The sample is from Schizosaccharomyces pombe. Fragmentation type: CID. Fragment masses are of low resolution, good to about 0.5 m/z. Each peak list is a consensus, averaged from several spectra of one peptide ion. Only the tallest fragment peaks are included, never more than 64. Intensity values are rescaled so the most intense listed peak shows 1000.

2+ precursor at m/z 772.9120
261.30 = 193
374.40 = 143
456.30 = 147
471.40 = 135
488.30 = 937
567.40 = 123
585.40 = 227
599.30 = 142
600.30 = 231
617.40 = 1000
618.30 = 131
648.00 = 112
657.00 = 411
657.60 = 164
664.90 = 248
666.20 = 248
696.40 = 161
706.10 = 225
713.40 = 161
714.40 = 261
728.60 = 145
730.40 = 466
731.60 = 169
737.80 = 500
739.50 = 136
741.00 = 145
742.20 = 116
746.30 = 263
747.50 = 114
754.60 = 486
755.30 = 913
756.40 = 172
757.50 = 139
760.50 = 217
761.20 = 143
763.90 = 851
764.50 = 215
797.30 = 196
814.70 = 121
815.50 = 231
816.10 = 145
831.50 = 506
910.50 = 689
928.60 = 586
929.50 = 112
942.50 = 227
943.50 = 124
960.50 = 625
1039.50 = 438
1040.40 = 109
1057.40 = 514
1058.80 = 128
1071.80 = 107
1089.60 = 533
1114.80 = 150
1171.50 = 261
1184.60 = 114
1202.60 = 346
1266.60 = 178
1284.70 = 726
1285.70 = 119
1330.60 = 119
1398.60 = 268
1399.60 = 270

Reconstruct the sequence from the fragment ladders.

The precursor ion at m/z 772.9120 carries charge 2+, so its neutral mass is 1543.809 Da.

y series, read from the C-terminus, starting from water plus a proton (19.018):
y2 261.30: +242.28 = perhaps E + L/I, or K/Q + N (order unknown)
y3 374.40: +113.10 = L/I
y4 488.30: +113.90 = N
y5 617.40: +129.10 = E
y6 730.40: +113.00 = L/I
y7 831.50: +101.10 = T
y8 960.50: +129.00 = E
y9 1089.60: +129.10 = E
y10 1202.60: +113.00 = L/I
y11 1330.60: +128.00 = K/Q
Subtracting the last y ion from MH+: 214.22 = perhaps D + V, or L/I + T (order unknown)

b ions in order from the N-terminus, measured from a proton (1.007):
b 456.30: +455.29 = an open gap
b 585.40: +129.10 = E
b 714.40: +129.00 = E
b 815.50: +101.10 = T
b 928.60: +113.10 = L/I
b 1171.50: +242.90 = perhaps D + K/Q, or E + N, or G + W, or R + S (order unknown)
b 1284.70: +113.20 = L/I
b 1398.60: +113.90 = N
What is left from the last b ion to MH+ less water: 128.21 = K/Q

Putting the steps together: [214.22](K/Q)LEETLENLN(K/Q). This is not a full sequence. Read L as L or I.

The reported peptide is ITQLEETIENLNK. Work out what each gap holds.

IT weighs 214.132, for the gap of 214.22.
Whole peptide: calculated 1543.809 Da, measured 1543.809.

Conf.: firm, 99%
Ions assigned:
* 261.30 = y2
* 374.40 = y3
* 488.30 = y4
* 617.40 = y5
* 730.40 = y6
* 831.50 = y7
* 960.50 = y8
* 1089.60 = y9
* 1202.60 = y10
* 1330.60 = y11
* 456.30 = b4
* 585.40 = b5
* 714.40 = b6
* 815.50 = b7
* 928.60 = b8
* 1171.50 = b10
* 1284.70 = b11
* 1398.60 = b12
* 599.30 = y5-H2O
* 600.30 = y5-NH3
* 713.40 = y6-NH3
* 942.50 = y8-H2O
* 1184.60 = y10-H2O
* 567.40 = b5-H2O
* 696.40 = b6-H2O
* 910.50 = b8-H2O
* 1039.50 = b9-H2O
* 1266.60 = b11-H2O
* 763.90 = p-H2O²⁺
* 618.30 = y5 13C
* 731.60 = y6 13C
* 929.50 = b8 13C
* 1040.40 = b9-H2O 13C
* 1285.70 = b11 13C
* 1399.60 = b12 13C